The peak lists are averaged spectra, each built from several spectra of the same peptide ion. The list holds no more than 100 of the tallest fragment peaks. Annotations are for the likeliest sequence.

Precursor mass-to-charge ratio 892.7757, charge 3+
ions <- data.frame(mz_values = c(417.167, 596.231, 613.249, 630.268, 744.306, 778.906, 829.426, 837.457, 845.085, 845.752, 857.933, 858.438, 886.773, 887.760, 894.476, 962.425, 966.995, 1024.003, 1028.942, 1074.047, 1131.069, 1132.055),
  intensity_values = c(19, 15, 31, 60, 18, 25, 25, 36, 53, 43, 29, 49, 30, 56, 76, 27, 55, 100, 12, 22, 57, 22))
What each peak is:
y7 837.457
y13^2 778.906
y14^2 +T 829.426
y15^2 +G 857.933
y17^2 +FA 966.995
y18^2 +N 1024.003
b5 417.167
b7 +NV 630.268
b8 +N 744.306
b10 +FA 962.425
b7-NH3 613.249
precursor-H2O^3 886.773
y15^2 13C 858.438
Hits:
- GSSGQNVNFAGTSTQQFKPQQSIHK, 0.90
Modified residues: none | Theoretical neutral mass: 2675.3052 Da | Intensity explained: 59% | Backbone bonds with an ion: 7 of 24 | Order not fixed by the main ion series: G1-Q5, N6-V7, F9-A10, S13-K18, P19-K25

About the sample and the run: Origin (species): Zea mays. Fragmentation was done with CID.